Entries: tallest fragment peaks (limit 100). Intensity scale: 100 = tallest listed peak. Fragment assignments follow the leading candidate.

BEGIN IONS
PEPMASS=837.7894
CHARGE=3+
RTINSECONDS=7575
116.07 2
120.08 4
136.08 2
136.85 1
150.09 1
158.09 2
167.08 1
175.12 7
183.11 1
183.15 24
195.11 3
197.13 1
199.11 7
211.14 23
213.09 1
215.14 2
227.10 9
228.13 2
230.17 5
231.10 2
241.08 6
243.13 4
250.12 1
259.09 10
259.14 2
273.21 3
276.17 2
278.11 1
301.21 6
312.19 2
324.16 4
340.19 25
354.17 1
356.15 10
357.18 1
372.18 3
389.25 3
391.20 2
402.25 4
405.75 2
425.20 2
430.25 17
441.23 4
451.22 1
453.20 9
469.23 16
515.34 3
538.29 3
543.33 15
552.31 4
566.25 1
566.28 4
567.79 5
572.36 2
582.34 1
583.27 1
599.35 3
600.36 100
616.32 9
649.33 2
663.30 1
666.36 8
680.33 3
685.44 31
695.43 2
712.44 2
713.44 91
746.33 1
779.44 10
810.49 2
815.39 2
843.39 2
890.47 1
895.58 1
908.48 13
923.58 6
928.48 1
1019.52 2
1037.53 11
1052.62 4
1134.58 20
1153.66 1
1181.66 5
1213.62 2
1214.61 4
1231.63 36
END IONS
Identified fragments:
immonium Y: 136.08
y1-NH3: 158.09
y1: 175.12
int. IP-CO: 183.15
int. PP: 195.11
int. VP: 197.13
int. PE-CO: 199.11
int. IP: 211.14
int. LT: 215.14
int. PE: 227.10
int. IN: 228.13
intact tag: 230.17
int. EE-CO: 231.10
int. EE-H2O: 241.08
int. EL: 243.13
int. NY-CO: 250.12
int. EE: 259.09
y2-NH3: 259.14
a1: 273.21
y2: 276.17
int. NY: 278.11
b1: 301.21
int. PPE: 324.16
int. PLE: 340.19
int. LEE-H2O: 354.17
int. PEE: 356.15
int. EIN: 357.18
int. LEE: 372.18
y3: 389.25
int. INY: 391.20
a2: 402.25
b2: 430.25
int. PPEE: 453.20
int. PLEE: 469.23
a3: 515.34
b3: 543.33
y4: 552.31
int. PPEEI: 566.28
y9++: 567.79
a4: 572.36
b4-H2O: 582.34
int. PEEIN: 583.27
b4: 600.36
y10++: 616.32
y5-NH3: 649.33
y5: 666.36
int. PPEEIN: 680.33
a5: 685.44
b5-H2O: 695.43
b5: 713.44
int. PEEINY: 746.33
y6: 779.44
b6: 810.49
y7-H2O: 890.47
a7: 895.58
y7: 908.48
b7: 923.58
y8-H2O: 1019.52
y8: 1037.53
b8: 1052.62
y9: 1134.58
a9: 1153.66
b9: 1181.66
y10-H2O: 1213.62
y10-NH3: 1214.61
y10: 1231.63
Top candidate: [TMT6plex]-AELGIPLEEVPPEEINYLTR (prob. 0.99)
Chemical formula: C111[13C]4H184N25[15N]O36; Calculated mass: 2510.3471 Da; Mass error: -0.3 ppm; Share of listed intensity explained: 94%; Cleavages seen: 19 of 19; Protein's organism: Homo sapiens; Measured neutral mass: 2510.346 Da; Residues whose order the peaks leave open: none

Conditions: The specimen is from Homo sapiens. The peptides come from proteins digested with trypsin. Mass spectrometer: Q Exactive HF. Fragmentation method: HCD.